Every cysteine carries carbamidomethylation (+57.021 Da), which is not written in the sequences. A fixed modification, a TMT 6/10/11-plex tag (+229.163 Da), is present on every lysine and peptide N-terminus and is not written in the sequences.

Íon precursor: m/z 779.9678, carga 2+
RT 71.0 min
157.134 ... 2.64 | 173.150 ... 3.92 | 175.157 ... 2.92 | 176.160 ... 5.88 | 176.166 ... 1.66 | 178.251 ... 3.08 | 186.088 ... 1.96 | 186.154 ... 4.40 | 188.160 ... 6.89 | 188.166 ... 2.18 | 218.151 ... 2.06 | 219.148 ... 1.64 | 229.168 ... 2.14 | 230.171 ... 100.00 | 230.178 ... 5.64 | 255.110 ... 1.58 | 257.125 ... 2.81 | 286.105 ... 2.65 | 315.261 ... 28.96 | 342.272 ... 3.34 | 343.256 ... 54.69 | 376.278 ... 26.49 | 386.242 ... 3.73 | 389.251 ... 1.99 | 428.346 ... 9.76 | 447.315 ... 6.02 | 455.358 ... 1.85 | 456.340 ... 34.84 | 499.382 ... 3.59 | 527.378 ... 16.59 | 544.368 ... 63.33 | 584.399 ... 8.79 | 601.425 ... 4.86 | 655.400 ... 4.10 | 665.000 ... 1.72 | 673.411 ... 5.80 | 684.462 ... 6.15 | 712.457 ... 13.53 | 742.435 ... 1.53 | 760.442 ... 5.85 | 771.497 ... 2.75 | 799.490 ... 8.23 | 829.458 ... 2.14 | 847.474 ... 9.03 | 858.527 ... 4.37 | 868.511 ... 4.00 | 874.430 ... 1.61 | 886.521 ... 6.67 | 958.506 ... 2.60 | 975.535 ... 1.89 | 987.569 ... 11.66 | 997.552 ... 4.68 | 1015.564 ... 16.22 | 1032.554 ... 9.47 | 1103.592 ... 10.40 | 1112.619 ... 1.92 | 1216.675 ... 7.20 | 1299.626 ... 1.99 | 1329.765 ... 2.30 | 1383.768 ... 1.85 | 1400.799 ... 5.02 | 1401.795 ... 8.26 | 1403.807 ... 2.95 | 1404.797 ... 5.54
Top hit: LIAGQSSEPAK
Certainty: firm
Modified residues: only the fixed ones; Molecular formula: C63[13C]8H121N15[15N]2O21; Calculated monoisotopic mass: 1557.9132 Da; Precursor error: +5.0 ppm; Intensity explained: 84%; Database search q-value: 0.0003; Order taken from the database: none
Fragment assignments:
* 230.17 = intact tag
* 544.37 = y3
* 343.26 = b1
* 456.34 = b2
* 315.26 = a1
* 376.28 = y1
* 527.38 = b3
* 1015.56 = b8
* 712.46 = b5
* 987.57 = a8
* 1103.59 = y9
* 428.35 = a2
* 1032.55 = y8
* 847.47 = y6
* 584.40 = b4
* 799.49 = b6
* 1216.68 = y10
* 886.52 = b7
* 684.46 = a5
* 447.32 = y2
* 760.44 = y5
* 673.41 = y4
* 997.55 = b8-18
* 858.53 = a7
* 655.40 = y4-18
* 868.51 = b7-18
* 499.38 = a3
* 257.13 = internal-AGQ
* 771.50 = a6
* 958.51 = y7-17
* 829.46 = y6-18
* 186.09 = internal-GQ
* 1112.62 = b9
* 975.54 = y7
* 742.44 = y5-18

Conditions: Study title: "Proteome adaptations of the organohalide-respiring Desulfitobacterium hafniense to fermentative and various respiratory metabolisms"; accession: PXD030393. organism=Desulfitobacterium hafniense DCB-2. The protein sample was treated with trypsin for digestion. MS instrument: Orbitrap Fusion Lumos | fragmentation: HCD.